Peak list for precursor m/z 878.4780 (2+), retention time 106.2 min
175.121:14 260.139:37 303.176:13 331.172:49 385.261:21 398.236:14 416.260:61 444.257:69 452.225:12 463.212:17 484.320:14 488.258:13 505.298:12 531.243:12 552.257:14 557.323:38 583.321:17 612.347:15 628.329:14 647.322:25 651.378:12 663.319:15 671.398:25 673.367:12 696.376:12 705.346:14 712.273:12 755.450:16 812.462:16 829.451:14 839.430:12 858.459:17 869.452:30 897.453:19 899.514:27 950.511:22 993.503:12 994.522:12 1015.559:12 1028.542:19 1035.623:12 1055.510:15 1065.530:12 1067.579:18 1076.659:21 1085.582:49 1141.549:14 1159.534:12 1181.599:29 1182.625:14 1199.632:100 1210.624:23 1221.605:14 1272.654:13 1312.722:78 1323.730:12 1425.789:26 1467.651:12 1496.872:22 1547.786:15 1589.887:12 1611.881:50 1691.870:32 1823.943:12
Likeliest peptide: [+144.1021]-DALLNGESGSAIVPLR
ID confidence: 99%
Competing matches: none found
PTMs: an iTRAQ 4-plex tag on the N-terminus | Formula: C73[13C]3H130N21[15N]O25 | Precursor error: -13.3 ppm | Intensity explained: 48% | Bond coverage: 9 of 15 | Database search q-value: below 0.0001 | Protein match: Periplasmic heavy metal sensor (DN052_12560, A0A2W1K0X7) | Residues: 120-135 | Organism: Acidithiobacillus ferrooxidans | Precursor neutral mass: 1754.941 Da | Order not fixed by the main ion series: G6-E7, S8-I12, P14-L15
Labelled peaks: {"175.121": "y1", "260.139": "b1", "303.176": "a2", "331.172": "b2", "385.261": "y3", "398.236": "y8-NH3^2", "416.260": "a3", "444.257": "b3", "484.320": "y4", "671.398": "b5", "839.430": "b7-H2O", "899.514": "y9", "1067.579": "y11-H2O", "1085.582": "y11", "1141.549": "b11-H2O", "1182.625": "y12-NH3", "1199.632": "y12", "1272.654": "b12", "1312.722": "y13", "1425.789": "y14", "1496.872": "y15"}

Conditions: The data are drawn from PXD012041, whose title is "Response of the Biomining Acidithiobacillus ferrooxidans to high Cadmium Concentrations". The sample was obtained from Acidithiobacillus ferrooxidans ATCC 53993. The study asks how the biomining acidophile Acidithiobacillus ferrooxidans ATCC 53993 copes with high cadmium concentrations. Cells grown without cadmium, cells adapted to 100 mM CdSO4 and cells given a 60 min shock in 75 mM CdSO4 were compared by iTRAQ 4-plex quantitative proteomics. The three labelled samples were pooled into one mix, which was injected three times as technical replicates. Experimental condition: strain: ATCC 53993; material: cells; itraq mix: control (114), adapted to 100 mM CdSO4 (115), 60 min shock in 75 mM CdSO4 (116). The protease here was trypsin. Run on TripleTOF 5600.